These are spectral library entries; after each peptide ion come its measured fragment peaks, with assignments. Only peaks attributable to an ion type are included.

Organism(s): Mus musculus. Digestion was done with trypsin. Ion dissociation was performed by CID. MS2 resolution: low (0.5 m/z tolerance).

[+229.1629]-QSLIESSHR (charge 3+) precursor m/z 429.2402
	558.19   100 [b3+]
	423.18   90 [parent-H2O+++]
	615.09   83 [y5+]
	486.07   54 [y4+]
	671.19   34 [b4+]
	398.97   33 [y3+]
	299.17   30 [y5-H2O++]
	364.64   25 [y6++]
	445.17   18 [b2+]
	728.18   18 [y6+]
	308.13   17 [y5++]
	559.21   13 [b3+ iso1]
	616.26   10 [y5+ iso1]
	399.98   9 [y3+ iso1]
	672.07   7 [b4+ iso1]
Probability: 99%

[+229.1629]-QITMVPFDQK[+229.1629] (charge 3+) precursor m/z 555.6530
	432.28   100 [y5++]
	802.23   47 [b5+]
	401.73   19 [b5++]
	549.51   15 [parent-H2O+++]
	863.21   14 [y5+]
	803.37   12 [b5+ iso1]
	703.16   8 [b4+]
	376.20   8 [y1+]
	481.81   4 [y6++]
	619.19   3 [y3+]
	864.33   2 [y5+ iso1]
	704.13   2 [b4+ iso1]
	766.20   2 [y4+]
	767.18   1 [y4+ iso1]
	377.13   1 [y1+ iso1]
Probability: 99%

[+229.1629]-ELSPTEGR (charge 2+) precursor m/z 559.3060
	886.44   100 [b6+]
	550.44   59 [parent-H2O++]
	232.21   53 [y2+]
	759.50   35 [y7+]
	541.24   28 [b3-H2O+ or y5-H2O+]
	472.30   25 [b2+]
	359.17   24 [b1+]
	757.34   15 [b5+]
	646.17   15 [y6+]
	943.33   12 [b7+]
	531.30   9 [a3+]
	331.18   6 [a1+]
	215.17   5 [y2-NH3+]
	868.35   5 [b6-H2O+]
	739.42   4 [b5-H2O+]
	175.14   4 [y1+]
	758.14   3 [b5+ iso1]
	944.29   3 [b7+ iso1]
	473.42   3 [b2+ iso1]
	344.15   3 [y3-NH3+]
	361.21   2 [y3+]
Probability: 95%